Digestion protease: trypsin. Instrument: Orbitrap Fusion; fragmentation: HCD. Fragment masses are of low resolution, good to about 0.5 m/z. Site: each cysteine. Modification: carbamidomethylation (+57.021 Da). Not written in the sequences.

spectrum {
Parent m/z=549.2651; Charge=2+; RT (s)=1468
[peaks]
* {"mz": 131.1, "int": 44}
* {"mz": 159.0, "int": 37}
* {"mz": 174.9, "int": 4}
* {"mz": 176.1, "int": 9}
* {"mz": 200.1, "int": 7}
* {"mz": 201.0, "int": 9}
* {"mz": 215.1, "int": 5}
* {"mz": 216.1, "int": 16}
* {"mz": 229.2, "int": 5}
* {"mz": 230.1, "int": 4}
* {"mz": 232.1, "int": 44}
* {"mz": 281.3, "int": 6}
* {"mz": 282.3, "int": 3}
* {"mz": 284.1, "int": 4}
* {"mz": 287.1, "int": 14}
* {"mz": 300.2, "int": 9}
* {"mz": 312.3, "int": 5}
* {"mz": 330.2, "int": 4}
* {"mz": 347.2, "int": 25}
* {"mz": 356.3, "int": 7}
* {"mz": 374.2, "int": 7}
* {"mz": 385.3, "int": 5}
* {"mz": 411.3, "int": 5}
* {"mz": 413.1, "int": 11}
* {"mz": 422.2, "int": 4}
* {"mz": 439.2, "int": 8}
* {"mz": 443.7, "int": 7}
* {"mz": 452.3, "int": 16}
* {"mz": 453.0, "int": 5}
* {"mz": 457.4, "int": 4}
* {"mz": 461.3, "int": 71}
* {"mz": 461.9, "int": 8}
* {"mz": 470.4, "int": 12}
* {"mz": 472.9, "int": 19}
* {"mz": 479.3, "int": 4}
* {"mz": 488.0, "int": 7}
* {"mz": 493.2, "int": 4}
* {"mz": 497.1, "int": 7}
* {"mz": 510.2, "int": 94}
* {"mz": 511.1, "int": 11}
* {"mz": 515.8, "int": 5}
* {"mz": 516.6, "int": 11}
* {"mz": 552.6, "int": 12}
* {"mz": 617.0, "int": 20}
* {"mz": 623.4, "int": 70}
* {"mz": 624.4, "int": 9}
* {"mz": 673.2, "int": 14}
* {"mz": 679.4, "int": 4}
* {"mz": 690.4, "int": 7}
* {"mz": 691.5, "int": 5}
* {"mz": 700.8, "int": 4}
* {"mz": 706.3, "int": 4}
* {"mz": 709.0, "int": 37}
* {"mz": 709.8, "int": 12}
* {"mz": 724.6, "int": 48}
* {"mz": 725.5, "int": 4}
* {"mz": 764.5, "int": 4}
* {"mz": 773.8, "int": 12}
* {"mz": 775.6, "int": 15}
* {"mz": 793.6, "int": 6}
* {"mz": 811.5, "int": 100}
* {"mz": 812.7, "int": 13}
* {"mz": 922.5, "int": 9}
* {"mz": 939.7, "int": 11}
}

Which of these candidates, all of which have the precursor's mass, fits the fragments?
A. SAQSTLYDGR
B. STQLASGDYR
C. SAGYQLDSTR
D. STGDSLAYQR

SAQSTLYDGR, listed as A. The b and y ion matches total 13 for A, 3 for B, 5 for C and 1 for D.

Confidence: very strong, 99%
Peak identities:
- a2, 131.1
- b2, 159.0
- y2-17, 215.1
- y2, 232.1
- b3, 287.1
- y5^2, 312.3
- y3-17, 330.2
- y3, 347.2
- b4-18, 356.3
- b4, 374.2
- b5-18, 457.4
- y8^2, 470.4
- y4-17, 493.2
- y4, 510.2
- y4+i, 511.1
- y5, 623.4
- y5+i, 624.4
- y6-18, 706.3
- y6, 724.6
- y6+i, 725.5
- y7, 811.5
- y7+i, 812.7
- y8-17, 922.5
- y8, 939.7